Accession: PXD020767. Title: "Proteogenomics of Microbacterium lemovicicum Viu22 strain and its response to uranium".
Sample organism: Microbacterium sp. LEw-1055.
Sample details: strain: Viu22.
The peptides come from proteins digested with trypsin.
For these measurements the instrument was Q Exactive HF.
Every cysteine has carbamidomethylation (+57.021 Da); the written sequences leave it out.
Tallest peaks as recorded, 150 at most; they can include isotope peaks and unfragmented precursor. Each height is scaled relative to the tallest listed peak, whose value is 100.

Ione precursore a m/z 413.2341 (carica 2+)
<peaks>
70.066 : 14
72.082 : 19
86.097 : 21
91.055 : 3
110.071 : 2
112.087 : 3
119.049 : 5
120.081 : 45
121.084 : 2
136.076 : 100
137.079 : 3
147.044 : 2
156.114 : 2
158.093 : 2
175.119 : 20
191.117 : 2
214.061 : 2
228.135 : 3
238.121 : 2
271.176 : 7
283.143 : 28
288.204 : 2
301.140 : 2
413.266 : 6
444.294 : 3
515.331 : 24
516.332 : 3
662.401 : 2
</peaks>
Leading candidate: YFAGVLR
Confidence in the match: near certain, 99%
Modifications: none | Mass error: -1.0 ppm | Explained intensity: 87% | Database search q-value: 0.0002 | Observed mass: 824.454 Da | Order not shown by the fragments: G4-V5
Peak identities: 72.082 -> immonium V; 86.097 -> immonium L/I; 112.087 -> immonium R-NH3; 120.081 -> immonium F; 121.084 -> immonium F iso1; 136.076 -> immonium Y; 137.079 -> immonium Y iso1; 158.093 -> y1-NH3; 175.119 -> y1; 228.135 -> internal-AGV; 271.176 -> y2-NH3; 283.143 -> a2; 288.204 -> y2; 444.294 -> y4; 515.331 -> y5; 516.332 -> y5 iso1; 662.401 -> y6